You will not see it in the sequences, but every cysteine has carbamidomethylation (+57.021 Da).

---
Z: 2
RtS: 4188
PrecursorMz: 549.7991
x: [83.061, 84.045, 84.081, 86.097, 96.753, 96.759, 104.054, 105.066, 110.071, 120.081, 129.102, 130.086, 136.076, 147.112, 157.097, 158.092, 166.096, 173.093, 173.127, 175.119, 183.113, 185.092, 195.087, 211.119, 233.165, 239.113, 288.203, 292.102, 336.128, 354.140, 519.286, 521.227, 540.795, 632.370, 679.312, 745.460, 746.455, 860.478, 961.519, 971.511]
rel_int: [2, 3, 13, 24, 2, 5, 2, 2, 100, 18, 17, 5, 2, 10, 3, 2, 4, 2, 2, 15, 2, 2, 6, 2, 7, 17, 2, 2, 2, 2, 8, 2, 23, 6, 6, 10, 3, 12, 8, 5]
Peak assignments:
175.12  y1
519.29  y5
632.37  y6
745.46  y7
860.48  y8
961.52  y9
239.11  b2
354.14  b3
158.09  y1-NH3
336.13  b3-H2O
211.12  a2
540.80  parent-H2O++
173.09  internal-TA
86.10  imm. L/I
110.07  imm. H
First choice: HTDLITAATR
Certainty: secure
Also possible: none
Elemental formula: C46H79N15O16 | Calculated mass: 1097.5829 Da | Explained intensity: 65% | Cleavages seen: 6 of 9 | From protein: glutathione transferase (TRIADDRAFT_59619, B3S5H7) | Protein positions: 33-42 | Observed mass: 1097.584 Da | Order not fixed by the main ion series: T6-T9

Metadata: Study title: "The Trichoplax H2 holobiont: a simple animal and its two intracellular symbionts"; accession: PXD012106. Biological source: Trichoplax sp. H2. Sample details: material: whole animals. The digestion used trypsin. Setup: Q Exactive, HCD.